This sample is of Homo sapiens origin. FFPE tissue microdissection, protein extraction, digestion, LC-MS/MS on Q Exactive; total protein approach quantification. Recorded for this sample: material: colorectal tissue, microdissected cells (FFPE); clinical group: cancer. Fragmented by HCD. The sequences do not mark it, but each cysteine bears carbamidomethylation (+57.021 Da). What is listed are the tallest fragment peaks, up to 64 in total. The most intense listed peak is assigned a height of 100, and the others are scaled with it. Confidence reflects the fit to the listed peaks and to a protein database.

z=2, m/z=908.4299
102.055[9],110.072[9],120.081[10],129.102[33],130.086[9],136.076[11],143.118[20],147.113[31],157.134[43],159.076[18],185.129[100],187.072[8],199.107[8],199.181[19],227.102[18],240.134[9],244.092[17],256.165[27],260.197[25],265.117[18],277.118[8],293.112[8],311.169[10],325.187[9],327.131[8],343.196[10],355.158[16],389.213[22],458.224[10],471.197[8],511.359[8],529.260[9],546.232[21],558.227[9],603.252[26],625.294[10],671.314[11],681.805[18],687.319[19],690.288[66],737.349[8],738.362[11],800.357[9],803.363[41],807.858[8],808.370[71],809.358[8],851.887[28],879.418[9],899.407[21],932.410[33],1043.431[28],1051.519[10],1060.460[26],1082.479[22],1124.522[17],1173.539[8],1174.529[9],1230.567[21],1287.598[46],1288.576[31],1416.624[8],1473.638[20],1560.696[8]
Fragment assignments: 546.23 y4, 603.25 y5 +G, 690.29 y6 +S, 803.36 y7 +L, 932.41 y8 +E, 1060.46 y9 +Q, 1173.54 y10 +L, 1230.57 y11 +G, 1287.60 y12 +G, 1416.62 y13 +E, 1473.64 y14 +G, 1560.70 y15 +S, 851.89 y17++ +AA, 185.13 b2 +LA, 256.17 b3 +A, 343.20 b4 +S, 529.26 b6 +GE, 244.09 y2-H2O, 1043.43 y9-NH3, 807.86 y16-NH3++, 325.19 b4-H2O, 625.29 b8-H2O, 157.13 a2, 899.41 precursor-H2O++, 159.08 int. AS, 187.07 int. GE, 277.12 int. FE, 458.22 int. QELS, 471.20 int. GHFE, 102.06 imm. E, 110.07 imm. H, 120.08 imm. F
Matches:
1. LAASGEGGLQELSGHFEN (99%)
Precursor error: +1.0 ppm | Share of listed intensity explained: 57% | Bond coverage: 14 of 17 | Source protein: Drebrin (DBN1, Q16643) | Observed mass: 1814.845 Da